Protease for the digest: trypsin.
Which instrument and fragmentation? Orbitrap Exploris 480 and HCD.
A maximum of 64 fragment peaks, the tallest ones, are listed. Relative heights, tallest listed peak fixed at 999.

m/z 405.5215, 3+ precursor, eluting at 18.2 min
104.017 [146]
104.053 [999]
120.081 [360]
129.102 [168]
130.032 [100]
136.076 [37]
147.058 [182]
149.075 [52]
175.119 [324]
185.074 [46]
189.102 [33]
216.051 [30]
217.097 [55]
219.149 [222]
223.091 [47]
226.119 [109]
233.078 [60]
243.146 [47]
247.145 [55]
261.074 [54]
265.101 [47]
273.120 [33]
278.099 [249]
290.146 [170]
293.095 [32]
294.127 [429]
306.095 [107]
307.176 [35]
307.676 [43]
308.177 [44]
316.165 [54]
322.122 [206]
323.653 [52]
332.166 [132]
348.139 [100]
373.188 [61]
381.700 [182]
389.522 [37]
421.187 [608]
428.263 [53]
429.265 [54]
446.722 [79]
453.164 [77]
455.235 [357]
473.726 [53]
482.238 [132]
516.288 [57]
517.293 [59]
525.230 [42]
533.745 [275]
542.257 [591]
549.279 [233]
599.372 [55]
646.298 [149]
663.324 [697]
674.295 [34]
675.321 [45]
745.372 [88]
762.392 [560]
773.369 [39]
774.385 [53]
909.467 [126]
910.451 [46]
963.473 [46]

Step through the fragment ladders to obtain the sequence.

The precursor ion (m/z 405.5215, charge 3+) has a neutral mass of 1213.543 Da.

y series, C-terminal end first, starting from the mass of water plus a proton (19.018):
y1 175.119: +156.101 = R
y2 290.146: +115.027 = D
y3 421.187: +131.041 = M
y4 549.279: +128.092 = K
y5 663.324: +114.045 = N
y6 762.392: +99.068 = V
y7 909.467: +147.075 = F
What is left from the last y ion to MH+: 305.08 = an unassigned stretch

Reading from the N-terminal end, the b series starts at a proton (1.007):
b 306.095: +305.088 = an unassigned stretch
b 453.164: +147.069 = F

Combined: <gap 305.088>FVNKMDR. These steps give only the mass of each gap.

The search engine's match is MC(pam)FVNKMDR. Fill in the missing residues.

- MC(pam): calculated 305.087, observed 305.088
Total: 1213.541 Da calculated, 1213.543 Da from the precursor.

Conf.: 90%
Identified fragments: y1 175.119 | y2 290.146 | y3 421.187 | y4 549.279 | y5 663.324 | y5(2+) 332.166 | y6 762.392 | y6(2+) 381.700 | y7 909.467 | y7(2+) 455.235 | y8(2+) 542.257 | b2 306.095 | b3 453.164 | y2-17 273.120 | y5-17 646.298 | y5-17(2+) 323.653 | y6-17 745.372 | y6-17(2+) 373.188 | y7-17(2+) 446.722 | y8-17(2+) 533.745 | a2 278.099 | int. FV-28 219.149 | int. NK 243.146 | int. FV 247.145 | int. C(pam)F-28 294.127 | int. C(pam)F 322.122 | immonium M 104.053 | immonium F 120.081